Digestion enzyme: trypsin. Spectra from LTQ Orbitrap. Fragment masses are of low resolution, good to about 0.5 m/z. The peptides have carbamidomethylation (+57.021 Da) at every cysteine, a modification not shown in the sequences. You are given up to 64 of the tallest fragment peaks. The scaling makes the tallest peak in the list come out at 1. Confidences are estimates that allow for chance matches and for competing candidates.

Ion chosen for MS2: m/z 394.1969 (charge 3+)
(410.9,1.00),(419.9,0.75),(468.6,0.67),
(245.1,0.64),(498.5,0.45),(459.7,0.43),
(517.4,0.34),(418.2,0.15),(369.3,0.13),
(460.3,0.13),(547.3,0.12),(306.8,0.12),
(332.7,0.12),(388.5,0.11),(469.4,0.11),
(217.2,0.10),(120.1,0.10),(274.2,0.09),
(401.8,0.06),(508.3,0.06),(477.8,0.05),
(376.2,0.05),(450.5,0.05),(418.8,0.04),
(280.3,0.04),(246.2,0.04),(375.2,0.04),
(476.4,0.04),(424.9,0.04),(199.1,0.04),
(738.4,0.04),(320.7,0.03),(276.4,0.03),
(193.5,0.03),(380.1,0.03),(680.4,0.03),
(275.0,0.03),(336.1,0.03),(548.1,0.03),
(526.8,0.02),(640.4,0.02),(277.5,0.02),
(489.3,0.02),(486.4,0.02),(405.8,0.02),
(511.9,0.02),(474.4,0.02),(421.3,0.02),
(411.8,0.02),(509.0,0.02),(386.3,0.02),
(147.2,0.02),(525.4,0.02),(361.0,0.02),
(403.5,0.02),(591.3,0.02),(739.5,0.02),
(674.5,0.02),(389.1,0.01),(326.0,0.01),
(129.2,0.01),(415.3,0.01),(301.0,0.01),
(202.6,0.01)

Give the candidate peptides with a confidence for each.
* FPTPPGT[Phospho]QKK (0.95)
* FPT[Phospho]PPGTQKK (0.05)

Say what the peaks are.
y6+ at 738.4, y7++ at 418.2, y9++ at 517.4, b2+ at 245.1, y4-H3PO4+ at 486.4, y6-H3PO4+ at 640.4, y6-H3PO4++ at 320.7, y7-H3PO4++ at 369.3, y8-H3PO4++ at 419.9, b7-H3PO4+ at 680.4, a2+ at 217.2, parent-H2O+++ at 388.5, imm(F) at 120.1, y6+ 13C at 739.5

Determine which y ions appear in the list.
y6, y7 and y9.